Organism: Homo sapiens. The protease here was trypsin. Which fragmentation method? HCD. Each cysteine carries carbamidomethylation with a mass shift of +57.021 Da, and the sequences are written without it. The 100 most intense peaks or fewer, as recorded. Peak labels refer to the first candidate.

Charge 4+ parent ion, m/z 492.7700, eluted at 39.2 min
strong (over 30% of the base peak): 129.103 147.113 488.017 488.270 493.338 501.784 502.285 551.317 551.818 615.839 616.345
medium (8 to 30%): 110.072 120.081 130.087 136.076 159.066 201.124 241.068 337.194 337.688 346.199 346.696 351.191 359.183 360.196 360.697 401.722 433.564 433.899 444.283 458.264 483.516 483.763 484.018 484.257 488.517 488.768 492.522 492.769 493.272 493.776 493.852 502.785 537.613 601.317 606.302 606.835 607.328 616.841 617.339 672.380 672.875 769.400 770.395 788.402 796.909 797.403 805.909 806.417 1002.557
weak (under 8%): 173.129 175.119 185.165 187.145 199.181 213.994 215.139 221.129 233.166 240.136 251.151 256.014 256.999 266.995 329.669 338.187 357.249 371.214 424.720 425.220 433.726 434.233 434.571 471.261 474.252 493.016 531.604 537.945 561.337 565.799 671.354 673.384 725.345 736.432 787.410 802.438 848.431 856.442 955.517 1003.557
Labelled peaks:
y1 +K: 147.113
y3 +PL: 357.249
y4 +S: 444.283
y7 +SRD: 802.438
y7(2+): 401.722
y8(2+) +L: 458.264
y9 +S: 1002.557
y9(2+): 501.784
y10(2+) +V: 551.317
y11(2+) +E: 615.839
y12(2+) +L: 672.380
b7(2+): 433.726
b14(2+): 805.909
b14(3+): 537.613
y1-H2O: 129.103
y1-NH3: 130.087
y11-H2O(2+): 606.835
y11-NH3(2+): 607.328
b2-H2O: 240.136
b5-H2O: 606.302
b6-H2O(2+): 360.196
b7-H2O: 848.431
b7-H2O(2+): 424.720
b8-H2O(2+): 474.252
b14-H2O(2+): 796.909
prec-H2O(4+): 488.017
prec-NH3(4+): 488.270
prec(4+): 492.522
internal SL-CO: 173.129
internal TL-CO: 187.145
internal SL: 201.124
internal TL: 215.139
Imm-H: 110.072
b6-H2O(2+) iso1: 360.697
b7-H2O(2+) iso1: 425.220
prec-NH3(4+) iso1: 488.517
prec-NH3(4+) iso2: 488.768
prec(4+) iso1: 492.769
prec(4+) iso2: 493.016
y9(2+) iso1: 502.285
y9(2+) iso2: 502.785
b14(3+) iso1: 537.945
y10(2+) iso1: 551.818
y11(2+) iso1: 616.345
y11(2+) iso2: 616.841
y11(2+) iso3: 617.339
y12(2+) iso1: 672.875
b14(2+) iso1: 806.417
y9 iso1: 1003.557
Best hit: EKHQTLEVSLSRDSPLK picked at isotope +1 (confidence 90%)
Chemical formula: C84H143N25O29; Calculated monoisotopic mass: 1966.0484 Da; Source protein: NFATC2-interacting protein (NFATC2IP, Q8NCF5); Order not fixed by the main ion series: E1-T5, S11-D13, P15-L16